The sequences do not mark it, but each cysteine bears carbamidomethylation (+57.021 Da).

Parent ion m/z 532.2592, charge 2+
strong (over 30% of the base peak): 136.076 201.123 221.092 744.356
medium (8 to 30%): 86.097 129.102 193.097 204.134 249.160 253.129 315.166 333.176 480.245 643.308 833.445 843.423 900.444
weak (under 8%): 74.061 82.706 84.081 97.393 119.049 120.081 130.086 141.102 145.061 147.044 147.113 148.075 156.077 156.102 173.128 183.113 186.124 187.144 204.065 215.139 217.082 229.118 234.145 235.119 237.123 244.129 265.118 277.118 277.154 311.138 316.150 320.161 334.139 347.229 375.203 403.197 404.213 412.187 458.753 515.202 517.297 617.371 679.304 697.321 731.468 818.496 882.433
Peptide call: YGVTYFEGK 99%
Formula: C51H70N10O15
Precursor mass error: +1.5 ppm
Explained intensity: 75%
Bonds covered: 8 of 8
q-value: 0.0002
Protein: Glutamate dehydrogenase (PLOB_00004696, A0ABN8N6Z8)
Organism: Porites lobata
Measured neutral mass: 1062.504 Da
Order not shown by the fragments: none
Annotated peaks: imm T = 74.061, imm K-NH3 = 84.081, imm F = 120.081, y1-H2O = 129.102, y1-NH3 = 130.086, imm Y = 136.076, y1 = 147.113, int VT-CO = 173.128, int VT-H2O = 183.113, y2-H2O = 186.124, a2 = 193.097, int VT = 201.123, y2 = 204.134, b2 = 221.092, int TY-CO = 237.123, int TY = 265.118, int FE = 277.118, int YF = 311.138, y3-H2O = 315.166, y3-NH3 = 316.150, b3 = 320.161, y3 = 333.176, int FEG = 334.139, b4-H2O = 403.197, int TYF = 412.187, y4 = 480.245, y5 = 643.308, y6 = 744.356, y7 = 843.423, y8-H2O = 882.433, y8 = 900.444

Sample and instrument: Sample species: Porites lobata. Recorded for this sample: material: coral fragment; extract: host S9 post-mitochondrial protein fraction, tryptic digest. Proteins were digested with trypsin. Data were collected with HCD fragmentation on Q Exactive.